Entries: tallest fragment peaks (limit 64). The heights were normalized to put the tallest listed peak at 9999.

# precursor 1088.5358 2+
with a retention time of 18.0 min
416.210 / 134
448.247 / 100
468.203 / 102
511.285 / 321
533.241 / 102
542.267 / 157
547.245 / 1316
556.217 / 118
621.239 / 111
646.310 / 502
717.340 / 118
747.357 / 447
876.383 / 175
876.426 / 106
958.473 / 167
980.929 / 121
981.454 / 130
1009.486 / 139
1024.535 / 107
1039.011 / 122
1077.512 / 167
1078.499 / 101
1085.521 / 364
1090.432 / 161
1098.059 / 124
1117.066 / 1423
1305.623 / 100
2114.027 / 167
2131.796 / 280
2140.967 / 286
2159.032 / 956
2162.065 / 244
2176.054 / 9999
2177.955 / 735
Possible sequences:
  LTNSINNNWGTTLTVGEEGR (good, 90%)
Theoretical neutral mass: 2175.0556 Da | Precursor error: +0.7 ppm | Bonds covered: 6 of 19 | Measured neutral mass: 2175.057 Da | Stretches of unproven order: L1-T2, N3-S4, I5-N8, W9-L13, G16-R20
Fragment ions:
| m/z | ion |
|---|---|
| 547.245 | y5 |
| 646.310 | y6 |
| 747.357 | y7 |
| 1305.623 | y12 |
| 981.454 | y18^2+ |
| 416.210 | b4 |
| 511.285 | b5-H2O |
| 2176.054 | precursor |

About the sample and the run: The sample material stems from Akkermansia muciniphila ATCC BAA-835. Experimental condition: strain: ATCC BAA-835; treatment: monoculture; medium: BHI base medium; material: cell pellet; time: 24 h. The proteins underwent trypsin digestion. The instrument used was timsTOF Pro.